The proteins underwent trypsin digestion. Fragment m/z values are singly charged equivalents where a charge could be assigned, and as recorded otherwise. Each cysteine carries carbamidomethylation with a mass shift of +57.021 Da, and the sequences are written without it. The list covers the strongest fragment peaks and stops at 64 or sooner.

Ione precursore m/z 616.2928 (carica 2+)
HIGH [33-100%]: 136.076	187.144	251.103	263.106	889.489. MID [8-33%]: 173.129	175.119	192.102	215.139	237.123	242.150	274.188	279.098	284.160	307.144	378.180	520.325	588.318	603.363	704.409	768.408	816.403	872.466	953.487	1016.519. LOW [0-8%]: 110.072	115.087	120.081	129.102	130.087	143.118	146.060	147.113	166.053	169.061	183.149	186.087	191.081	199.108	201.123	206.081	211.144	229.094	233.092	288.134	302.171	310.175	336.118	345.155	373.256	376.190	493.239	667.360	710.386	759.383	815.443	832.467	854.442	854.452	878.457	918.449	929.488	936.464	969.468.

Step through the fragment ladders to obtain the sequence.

Precursor (2+) at m/z 616.2928: neutral mass 1230.571 Da.

y ladder (C-terminus first), start = water + proton (19.018):
y1 175.119: +156.101 = R
y2 274.188: +99.069 = V
y3 373.256: +99.068 = V
y4 520.325: +147.069 = F
y5 667.360: +147.035 = M(+15.99)
y6 768.408: +101.048 = T
y8 953.487: +185.079 = a gap (could be A + N, or G + Q, in either order)
From the final y ion to the full peptide (MH+): 278.09 = a gap (could be D + Y, or F + M, or M + M(+15.99), in either order)

We read the b series from the N-terminus, starting from a proton (1.007):
b2 279.098: +278.091 = a gap (could be D + Y, or F + M, or M + M(+15.99), in either order)
b3 336.118: +57.020 = G

Joining the ladders at b 336.118 and y 768.408: 128.06 = Q

From these steps alone: <gap 278.091>GQTM[+15.9949]FVVR.

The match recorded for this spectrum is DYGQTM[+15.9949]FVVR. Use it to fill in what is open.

278.091: DY, 278.090 by calculation
The whole peptide comes to 1230.570 Da, against 1230.571 measured.

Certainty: 99%
Interpreted peaks:
- Imm-F, 120.081
- Imm-Y, 136.076
- y1, 175.119
- a2, 251.103
- y2, 274.188
- b2, 279.098
- b3, 336.118
- y3, 373.256
- y6-NH3++, 376.190
- y4, 520.325
- y5-CH4SO, 603.363
- y5, 667.360
- y6-CH4SO, 704.409
- y6, 768.408
- y7-CH4SO, 832.467
- y7-H2O, 878.457
- y8-CH4SO, 889.489
- y8-NH3, 936.464
- y8, 953.487